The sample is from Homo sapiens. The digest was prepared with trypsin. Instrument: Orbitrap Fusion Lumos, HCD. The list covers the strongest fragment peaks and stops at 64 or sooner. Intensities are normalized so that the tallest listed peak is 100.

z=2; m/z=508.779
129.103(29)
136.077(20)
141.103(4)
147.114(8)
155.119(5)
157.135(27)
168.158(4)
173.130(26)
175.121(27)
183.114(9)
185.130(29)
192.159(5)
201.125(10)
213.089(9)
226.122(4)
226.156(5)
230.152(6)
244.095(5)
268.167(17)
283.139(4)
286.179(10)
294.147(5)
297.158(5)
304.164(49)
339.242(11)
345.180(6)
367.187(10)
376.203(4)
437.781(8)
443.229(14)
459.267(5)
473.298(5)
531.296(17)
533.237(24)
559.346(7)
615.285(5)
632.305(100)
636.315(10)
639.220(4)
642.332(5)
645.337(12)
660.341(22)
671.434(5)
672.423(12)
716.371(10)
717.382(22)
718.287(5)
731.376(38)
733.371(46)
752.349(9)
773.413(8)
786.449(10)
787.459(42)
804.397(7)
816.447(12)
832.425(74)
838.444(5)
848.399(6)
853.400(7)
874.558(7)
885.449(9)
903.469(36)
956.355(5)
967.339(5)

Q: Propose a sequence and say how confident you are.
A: LATVVNDER, 99%

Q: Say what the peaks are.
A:
m/z 157.135: a2
m/z 173.130: TV-28 internal
m/z 175.121: y1
m/z 183.114: TV-18 internal
m/z 185.130: b2
m/z 201.125: TV internal
m/z 268.167: b3-18
m/z 286.179: b3
m/z 304.164: y2
m/z 443.229: y8-18^2+
m/z 533.237: y4
m/z 615.285: y5-17
m/z 632.305: y5
m/z 731.376: y6
m/z 832.425: y7
m/z 885.449: y8-18
m/z 903.469: y8

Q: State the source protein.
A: Pre-mRNA-splicing factor SYF1 (XAB2, Q9HCS7), residues 200 to 208.

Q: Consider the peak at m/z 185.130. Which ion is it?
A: The peak at m/z 185.130 comes from b2, that is, the first 2 residues (LA), charge 1+.

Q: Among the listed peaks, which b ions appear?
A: b2 and b3.